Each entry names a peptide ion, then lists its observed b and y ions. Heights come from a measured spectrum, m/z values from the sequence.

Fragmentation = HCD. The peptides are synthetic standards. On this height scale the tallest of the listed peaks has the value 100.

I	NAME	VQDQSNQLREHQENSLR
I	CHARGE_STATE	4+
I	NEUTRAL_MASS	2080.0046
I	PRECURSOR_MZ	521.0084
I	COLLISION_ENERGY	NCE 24
1. 175.119;1 <y1>
2. 228.134;13 <b2>
3. 288.203;1 <y2>
4. 343.161;1 <b3>
5. 373.693;1 <y6^2>
6. 375.235;1 <y3>
7. 390.199;1 <y9^3>
8. 442.223;1 <y7^2>
9. 470.580;1 <y11^3>
10. 471.220;1 <b4>
11. 488.571;1 <b12^3>
12. 489.278;1 <y4>
13. 506.744;1 <y8^2>
14. 508.594;1 <y12^3>
15. 531.585;1 <b13^3>
16. 537.605;4 <y13^3>
17. 580.291;7 <y14^3>
18. 584.794;1 <y9^2>
19. 618.321;2 <y5>
20. 618.633;100 <y15^3>
21. 636.305;1 <b16^3>
22. 641.337;1 <y10^2>
23. 661.319;25 <y16^3>
24. 668.324;1 <b11^2>
25. 705.366;1 <y11^2>
26. 732.353;1 <b12^2>
27. 746.379;1 <y6>
28. 762.387;1 <y12^2>
29. 805.903;3 <y13^2>
30. 869.933;1 <y14^2>
31. 927.446;1 <y15^2>

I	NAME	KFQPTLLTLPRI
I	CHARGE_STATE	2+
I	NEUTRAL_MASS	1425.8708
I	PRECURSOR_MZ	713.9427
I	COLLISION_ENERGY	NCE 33
1. 276.171;10 <b2>
2. 288.203;1 <y2>
3. 385.256;9 <y3>
4. 404.229;26 <b3>
5. 498.340;6 <y4>
6. 501.282;1 <b4>
7. 512.332;4 <y9^2>
8. 576.361;1 <y10^2>
9. 599.388;17 <y5>
10. 602.330;1 <b5>
11. 648.395;1 <b11^2>
12. 712.472;15 <y6>
13. 715.414;1 <b6>
14. 825.556;6 <y7>
15. 828.498;1 <b7>
16. 926.603;8 <y8>
17. 929.545;1 <b8>
18. 1023.656;100 <y9>
19. 1042.630;1 <b9>
20. 1151.715;17 <y10>
21. 1298.783;13 <y11>

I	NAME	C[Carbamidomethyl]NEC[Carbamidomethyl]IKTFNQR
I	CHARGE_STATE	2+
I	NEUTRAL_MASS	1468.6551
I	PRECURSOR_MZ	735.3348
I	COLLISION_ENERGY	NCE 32
1. 175.119;19 <y1>
2. 275.081;41 <b2>
3. 303.178;7 <y2>
4. 397.219;4 <y6^2>
5. 403.170;2 <b6^2>
6. 404.123;54 <b3>
7. 417.220;20 <y3>
8. 533.777;16 <y8^2>
9. 564.154;26 <b4>
10. 564.289;33 <y4>
11. 598.298;19 <y9^2>
12. 655.320;11 <y10^2>
13. 665.337;91 <y5>
14. 677.238;4 <b5>
15. 793.432;100 <y6>
16. 906.516;32 <y7>
17. 1066.546;42 <y8>
18. 1195.589;23 <y9>
19. 1309.632;3 <y10>

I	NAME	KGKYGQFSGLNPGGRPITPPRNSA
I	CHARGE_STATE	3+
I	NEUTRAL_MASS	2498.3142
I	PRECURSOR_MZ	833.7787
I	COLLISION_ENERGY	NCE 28
1. 177.087;3 <y2>
2. 186.124;14 <b2>
3. 314.219;33 <b3>
4. 477.282;13 <b4>
5. 534.303;8 <b5>
6. 590.809;3 <b11^2>
7. 611.836;3 <y12^2>
8. 641.337;11 <y6>
9. 660.363;27 <y13^2>
10. 662.362;16 <b6>
11. 717.384;13 <y14^2>
12. 742.384;6 <y7>
13. 773.926;6 <y15^2>
14. 774.408;33 <b15^2>
15. 802.437;30 <y16^2>
16. 809.430;9 <b7>
17. 845.953;46 <y17^2>
18. 879.476;4 <b17^2>
19. 896.462;4 <b8>
20. 919.487;64 <y18^2>
21. 930.000;6 <b18^2>
22. 952.521;25 <y9>
23. 983.516;36 <y19^2>
24. 1012.027;100 <y20^2>
25. 1066.568;5 <b10>
26. 1093.559;92 <y21^2>
27. 1180.611;8 <b11>
28. 1186.117;16 <y23^2>

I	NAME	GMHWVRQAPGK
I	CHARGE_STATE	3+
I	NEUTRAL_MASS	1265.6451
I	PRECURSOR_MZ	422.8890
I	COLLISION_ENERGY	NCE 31
1. 147.113;39 <y1>
2. 189.069;6 <b2>
3. 204.134;19 <y2>
4. 301.187;37 <y3>
5. 326.128;37 <b3>
6. 328.696;8 <y6^2>
7. 372.224;8 <y4>
8. 378.230;26 <y7^2>
9. 384.192;9 <b6^2>
10. 448.221;24 <b7^2>
11. 471.269;93 <y8^2>
12. 483.740;39 <b8^2>
13. 500.283;6 <y5>
14. 512.207;7 <b4>
15. 532.266;12 <b9^2>
16. 539.799;100 <y9^2>
17. 560.777;19 <b10^2>
18. 656.384;6 <y6>
19. 755.452;18 <y7>
20. 941.532;15 <y8>
21. 966.473;9 <b8>

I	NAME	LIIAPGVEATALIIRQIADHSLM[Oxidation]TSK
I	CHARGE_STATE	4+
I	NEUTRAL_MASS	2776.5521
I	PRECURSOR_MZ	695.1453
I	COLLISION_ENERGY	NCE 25
1. 147.113;1 <y1>
2. 227.175;32 <b2>
3. 340.259;13 <b3>
4. 410.205;1 <y7^2>
5. 411.297;8 <b4>
6. 503.237;1 <y9^2>
7. 508.349;1 <b5>
8. 595.312;1 <y5>
9. 662.366;1 <y18^3>
10. 682.344;1 <y6>
11. 701.859;1 <y12^2>
12. 705.381;1 <y19^3>
13. 738.403;1 <y20^3>
14. 757.411;2 <y21^3>
15. 758.401;1 <y13^2>
16. 789.762;100 <y22^3>
17. 813.441;25 <y23^3>
18. 814.943;1 <y14^2>
19. 819.403;1 <y7>
20. 851.135;24 <y24^3>
21. 871.485;1 <y15^2>
22. 888.830;1 <y25^3>
23. 907.004;1 <y16^2>
24. 957.527;1 <y17^2>
25. 993.046;1 <y18^2>
26. 1005.467;1 <y9>
27. 1057.567;2 <y19^2>
28. 1107.102;1 <y20^2>
29. 1135.612;1 <y21^2>
30. 1184.139;3 <y22^2>
31. 1219.657;1 <y23^2>

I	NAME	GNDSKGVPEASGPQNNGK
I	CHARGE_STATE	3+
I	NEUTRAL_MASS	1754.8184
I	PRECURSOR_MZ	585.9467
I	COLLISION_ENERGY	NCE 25
1. 147.113;10 <y1>
2. 172.072;12 <b2>
3. 329.169;58 <y6^2>
4. 357.680;55 <y7^2>
5. 378.188;15 <b8^2>
6. 401.196;47 <y8^2>
7. 436.715;18 <y9^2>
8. 442.709;24 <b9^2>
9. 478.228;41 <b10^2>
10. 549.762;51 <y11^2>
11. 550.254;39 <b12^2>
12. 657.331;75 <y6>
13. 658.315;100 <b7>
14. 714.353;71 <y7>
15. 801.385;69 <y8>
16. 872.422;25 <y9>
17. 884.411;32 <b9>
18. 955.448;17 <b10>
19. 1042.480;18 <b11>

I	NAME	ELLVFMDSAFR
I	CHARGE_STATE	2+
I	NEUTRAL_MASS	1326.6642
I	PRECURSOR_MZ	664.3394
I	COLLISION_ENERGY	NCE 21
1. 175.119;2 <y1>
2. 243.134;25 <b2>
3. 322.187;4 <y2>
4. 356.218;32 <b3>
5. 393.224;2 <y3>
6. 437.200;3 <y7^2>
7. 455.286;18 <b4>
8. 480.257;5 <y4>
9. 486.734;4 <y8^2>
10. 543.276;6 <y9^2>
11. 595.283;15 <y5>
12. 602.355;5 <b5>
13. 726.324;29 <y6>
14. 733.395;2 <b6>
15. 848.422;1 <b7>
16. 873.392;100 <y7>
17. 972.461;32 <y8>
18. 1006.491;1 <b9>
19. 1085.545;15 <y9>

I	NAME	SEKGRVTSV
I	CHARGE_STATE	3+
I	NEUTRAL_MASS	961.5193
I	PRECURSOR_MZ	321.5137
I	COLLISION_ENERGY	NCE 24
1. 118.086;37 <y1>
2. 217.082;39 <b2>
3. 279.653;5 <b5^2>
4. 379.711;40 <b7^2>
5. 423.227;100 <b8^2>
6. 758.416;10 <b7>

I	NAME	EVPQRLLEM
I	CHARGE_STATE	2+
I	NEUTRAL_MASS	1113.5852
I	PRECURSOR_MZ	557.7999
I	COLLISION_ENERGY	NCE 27
1. 150.058;6 <y1>
2. 229.118;8 <b2>
3. 279.101;2 <y2>
4. 392.185;1 <y3>
5. 418.753;1 <b7^2>
6. 443.744;100 <y7^2>
7. 483.274;1 <b8^2>
8. 493.279;1 <y8^2>
9. 505.269;1 <y4>
10. 610.331;1 <b5>
11. 661.370;3 <y5>
12. 723.415;1 <b6>
13. 789.429;3 <y6>
14. 836.499;5 <b7>
15. 886.482;53 <y7>
16. 965.541;3 <b8>

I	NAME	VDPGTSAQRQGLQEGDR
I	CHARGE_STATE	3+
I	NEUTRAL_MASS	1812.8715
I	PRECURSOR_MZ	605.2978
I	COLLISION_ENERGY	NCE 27
1. 175.119;5 <y1>
2. 215.103;18 <b2>
3. 302.638;1 <y5^2>
4. 312.155;1 <b3>
5. 347.167;2 <y3>
6. 369.177;1 <b4>
7. 470.225;1 <b5>
8. 476.210;2 <y4>
9. 529.771;3 <y9^2>
10. 557.257;1 <b6>
11. 593.800;6 <y10^2>
12. 604.269;4 <y5>
13. 628.294;1 <b7>
14. 629.318;9 <y11^2>
15. 669.842;1 <b13^2>
16. 672.834;23 <y12^2>
17. 717.353;1 <y6>
18. 723.358;19 <y13^2>
19. 734.363;1 <b14^2>
20. 751.869;39 <y14^2>
21. 774.374;2 <y7>
22. 800.395;100 <y15^2>
23. 857.909;8 <y16^2>
24. 902.433;1 <y8>

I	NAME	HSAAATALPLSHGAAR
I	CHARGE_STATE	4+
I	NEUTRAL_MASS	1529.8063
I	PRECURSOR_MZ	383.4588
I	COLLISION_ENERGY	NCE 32
1. 175.119;55 <y1>
2. 225.098;48 <b2>
3. 246.156;8 <y2>
4. 256.140;36 <y5^2>
5. 270.152;19 <y8^3>
6. 296.135;14 <b3>
7. 299.656;41 <y6^2>
8. 356.198;33 <y7^2>
9. 367.172;42 <b4>
10. 374.215;60 <y4>
11. 404.725;79 <y8^2>
12. 438.210;34 <b5>
13. 511.274;37 <y5>
14. 539.257;16 <b6>
15. 598.306;100 <y6>
16. 610.294;20 <b7>
17. 711.390;39 <y7>
18. 808.442;25 <y8>